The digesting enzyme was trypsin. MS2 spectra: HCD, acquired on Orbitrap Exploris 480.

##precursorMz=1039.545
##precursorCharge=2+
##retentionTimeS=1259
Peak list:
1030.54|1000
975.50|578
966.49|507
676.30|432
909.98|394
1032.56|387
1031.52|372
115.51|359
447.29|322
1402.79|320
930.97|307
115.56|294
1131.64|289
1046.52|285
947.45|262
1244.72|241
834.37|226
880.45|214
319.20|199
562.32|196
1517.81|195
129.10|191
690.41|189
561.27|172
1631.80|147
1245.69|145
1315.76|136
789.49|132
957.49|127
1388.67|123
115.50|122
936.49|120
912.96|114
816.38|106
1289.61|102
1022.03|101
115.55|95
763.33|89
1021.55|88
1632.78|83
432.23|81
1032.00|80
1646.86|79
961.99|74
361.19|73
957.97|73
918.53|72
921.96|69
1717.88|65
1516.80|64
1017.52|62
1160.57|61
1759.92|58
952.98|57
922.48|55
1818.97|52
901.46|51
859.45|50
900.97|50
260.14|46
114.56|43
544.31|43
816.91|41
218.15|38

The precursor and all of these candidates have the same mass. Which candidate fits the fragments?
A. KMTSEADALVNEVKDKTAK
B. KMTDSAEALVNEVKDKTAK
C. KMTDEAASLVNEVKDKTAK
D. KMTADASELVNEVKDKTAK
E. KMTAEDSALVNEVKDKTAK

(E)
Matched b and y ions by option: 30 for A, 30 for B, 30 for C, 30 for D and 35 for E.

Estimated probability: 0.99
Peak annotations:
218.15  y2
319.20  y3
447.29  y4
562.32  y5
690.41  y6
789.49  y7
918.53  y8
1032.56  y9
1131.64  y10
1244.72  y11
1315.76  y12
1402.79  y13
1517.81  y14
1646.86  y15
1717.88  y16
859.45  y16^2
1818.97  y17
909.98  y17^2
975.50  y18^2
260.14  b2
361.19  b3
432.23  b4
561.27  b5
676.30  b6
763.33  b7
834.37  b8
947.45  b9
1046.52  b10
1160.57  b11
1289.61  b12
1388.67  b13
1631.80  b15
880.45  b16^2
930.97  b17^2
966.49  b18^2
129.10  y1-H2O
544.31  y5-H2O
900.97  y17-H2O^2
901.46  y17-NH3^2
921.96  b17-H2O^2
957.49  b18-H2O^2
957.97  b18-NH3^2
1030.54  prec-H2O^2